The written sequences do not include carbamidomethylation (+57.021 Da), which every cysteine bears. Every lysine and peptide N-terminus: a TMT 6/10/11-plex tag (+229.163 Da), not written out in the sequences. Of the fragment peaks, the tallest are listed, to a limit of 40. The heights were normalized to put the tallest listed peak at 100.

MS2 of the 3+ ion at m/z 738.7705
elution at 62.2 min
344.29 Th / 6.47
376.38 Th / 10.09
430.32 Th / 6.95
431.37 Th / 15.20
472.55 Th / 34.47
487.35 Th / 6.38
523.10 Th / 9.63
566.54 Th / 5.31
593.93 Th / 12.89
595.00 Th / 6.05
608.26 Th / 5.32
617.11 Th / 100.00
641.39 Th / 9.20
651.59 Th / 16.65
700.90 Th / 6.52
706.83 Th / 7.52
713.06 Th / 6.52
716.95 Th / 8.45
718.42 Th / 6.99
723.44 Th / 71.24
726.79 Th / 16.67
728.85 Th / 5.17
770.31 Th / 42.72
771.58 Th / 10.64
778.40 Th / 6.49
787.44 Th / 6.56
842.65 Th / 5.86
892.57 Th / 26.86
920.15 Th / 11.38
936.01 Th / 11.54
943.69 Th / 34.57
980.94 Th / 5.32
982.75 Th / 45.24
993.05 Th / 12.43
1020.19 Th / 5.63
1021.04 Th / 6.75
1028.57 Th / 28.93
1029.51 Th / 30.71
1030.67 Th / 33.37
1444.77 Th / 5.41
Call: NSPLEPDTSTPLKK [confident, 99%]
Elemental formula: C90[13C]12H171N20[15N]3O30
Calculated mass: 2213.2876 Da
Bond coverage: 9 of 13
Matched peaks: 344.29 b1, 376.38 y1, 431.37 b2, 472.55 y4++, 523.10 y5++, 566.54 y6++, 617.11 y7++, 641.39 b4, 723.44 y9++, 770.31 b5, 787.44 y10++, 892.57 y12++, 920.15 b13++, 936.01 y13++, 943.69 y4, 982.75 b7, 1444.77 y9

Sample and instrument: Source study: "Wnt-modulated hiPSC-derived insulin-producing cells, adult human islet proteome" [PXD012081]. The sample comes from Homo sapiens. Conditions of this sample: run type: fraction series; material: hiPSC-derived pancreatic endocrine cells and adult pancreatic islets (mixed in TMT pool); extract: basic pH reversed-phase peptide fraction. The enzyme used for digestion was trypsin. Measured on Orbitrap Fusion (CID). The fragment scans are low resolution (about ±0.5 m/z).